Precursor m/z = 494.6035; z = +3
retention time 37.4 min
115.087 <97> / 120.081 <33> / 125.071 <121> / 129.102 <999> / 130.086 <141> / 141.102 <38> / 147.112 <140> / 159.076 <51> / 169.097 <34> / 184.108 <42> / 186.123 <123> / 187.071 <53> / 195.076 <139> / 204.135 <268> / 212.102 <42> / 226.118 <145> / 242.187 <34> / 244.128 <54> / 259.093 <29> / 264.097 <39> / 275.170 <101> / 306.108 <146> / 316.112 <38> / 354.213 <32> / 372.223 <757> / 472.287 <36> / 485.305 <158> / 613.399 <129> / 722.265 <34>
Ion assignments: 147.112: y(1) +K, 204.135: y(2) +G, 275.170: y(3) +A, 372.223: y(4) +P, 485.305: y(5) +I, 613.399: y(6) +K, 212.102: b(2) +NP, 129.102: y(1)-H2O, 130.086: y(1)-NH3, 186.123: y(2)-H2O, 354.213: y(4)-H2O, 195.076: b(2)-NH3, 184.108: a(2), 141.102: int. PA-CO, 159.076: int. TG, 169.097: int. PA, 187.071: int. GE, 226.118: int. PQ, 242.187: int. IK, 259.093: int. EE, 316.112: int. GEE
Top candidate: NPQTGEEIKIPAGK (secure)
Modifications: none; Formula: C64H108N18O22; Share of listed intensity explained: 86%; Cleavages seen: 7 of 13; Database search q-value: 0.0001; Precursor neutral mass: 1480.789 Da; Residues the ladder does not order: N1-P2, Q3-I8

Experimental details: Biological source: Microbacterium sp. LEw-1055. The sample: strain: Viu22. The protease used was trypsin. MS instrument: Q Exactive HF.